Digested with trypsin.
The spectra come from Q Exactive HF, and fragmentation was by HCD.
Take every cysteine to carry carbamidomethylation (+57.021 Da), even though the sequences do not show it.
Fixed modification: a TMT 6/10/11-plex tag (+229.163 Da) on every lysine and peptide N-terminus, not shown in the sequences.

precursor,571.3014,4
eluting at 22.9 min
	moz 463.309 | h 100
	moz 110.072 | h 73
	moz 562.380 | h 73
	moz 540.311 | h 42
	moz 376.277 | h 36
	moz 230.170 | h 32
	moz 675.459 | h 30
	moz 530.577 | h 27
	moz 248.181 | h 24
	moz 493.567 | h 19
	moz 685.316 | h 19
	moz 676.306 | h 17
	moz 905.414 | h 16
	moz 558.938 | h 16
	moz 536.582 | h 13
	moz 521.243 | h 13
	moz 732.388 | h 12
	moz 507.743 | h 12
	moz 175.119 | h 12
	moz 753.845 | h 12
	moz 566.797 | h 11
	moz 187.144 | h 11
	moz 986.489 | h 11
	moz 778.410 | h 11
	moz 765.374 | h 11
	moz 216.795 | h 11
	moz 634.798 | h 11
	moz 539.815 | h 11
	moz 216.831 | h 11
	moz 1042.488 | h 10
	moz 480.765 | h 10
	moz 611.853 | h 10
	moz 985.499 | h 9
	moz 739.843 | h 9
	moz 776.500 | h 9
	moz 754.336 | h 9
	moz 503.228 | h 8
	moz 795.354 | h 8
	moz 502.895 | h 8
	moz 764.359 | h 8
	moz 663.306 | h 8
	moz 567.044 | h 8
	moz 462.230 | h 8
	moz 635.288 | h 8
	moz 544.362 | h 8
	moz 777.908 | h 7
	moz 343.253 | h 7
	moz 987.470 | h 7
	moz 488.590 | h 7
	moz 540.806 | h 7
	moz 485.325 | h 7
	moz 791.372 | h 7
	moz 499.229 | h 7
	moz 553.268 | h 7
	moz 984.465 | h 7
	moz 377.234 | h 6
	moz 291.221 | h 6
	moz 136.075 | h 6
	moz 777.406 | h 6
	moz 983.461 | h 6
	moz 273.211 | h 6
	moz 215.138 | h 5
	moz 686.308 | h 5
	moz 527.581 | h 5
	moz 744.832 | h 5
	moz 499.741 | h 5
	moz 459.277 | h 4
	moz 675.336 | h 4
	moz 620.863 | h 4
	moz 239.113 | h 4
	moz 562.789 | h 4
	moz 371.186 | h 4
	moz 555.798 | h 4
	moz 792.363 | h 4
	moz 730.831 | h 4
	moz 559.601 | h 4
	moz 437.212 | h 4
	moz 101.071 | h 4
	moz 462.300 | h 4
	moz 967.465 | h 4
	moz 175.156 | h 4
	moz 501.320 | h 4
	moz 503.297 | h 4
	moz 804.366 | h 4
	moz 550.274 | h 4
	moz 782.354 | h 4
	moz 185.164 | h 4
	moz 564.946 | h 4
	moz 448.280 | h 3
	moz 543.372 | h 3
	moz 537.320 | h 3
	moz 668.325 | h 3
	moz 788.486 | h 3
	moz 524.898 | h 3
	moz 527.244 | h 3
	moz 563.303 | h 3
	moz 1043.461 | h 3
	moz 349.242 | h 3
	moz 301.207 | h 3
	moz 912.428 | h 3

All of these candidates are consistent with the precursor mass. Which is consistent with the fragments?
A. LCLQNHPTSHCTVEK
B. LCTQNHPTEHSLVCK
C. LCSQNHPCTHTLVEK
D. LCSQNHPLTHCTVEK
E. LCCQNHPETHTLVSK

The peptide is LCCQNHPETHTLVSK (E).

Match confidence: very high
Peak annotations: {"101.071": "imm(Q)", "110.072": "imm(H)", "187.144": "internal-TL-CO", "215.138": "internal-TL", "230.170": "whole tag", "239.113": "internal-TH", "343.253": "b(1)", "376.277": "y(1)", "448.280": "y(6)-H2O²⁺", "463.309": "y(2)", "502.895": "b(10)³⁺", "503.228": "b(10)³⁺ 13C", "536.582": "b(11)³⁺", "544.362": "y(3)-H2O", "562.380": "y(3)", "566.797": "precursor-H2O⁴⁺", "567.044": "precursor-NH3⁴⁺", "611.853": "y(9)-H2O²⁺", "620.863": "y(9)²⁺", "634.798": "b(8)²⁺", "663.306": "b(3)", "675.459": "y(4)", "676.306": "b(9)-H2O²⁺", "685.316": "b(9)²⁺", "744.832": "b(10)-H2O²⁺", "753.845": "b(10)²⁺", "776.500": "y(5)", "791.372": "b(4)", "795.354": "b(11)-H2O²⁺", "804.366": "b(11)²⁺", "905.414": "b(5)", "1042.488": "b(6)"}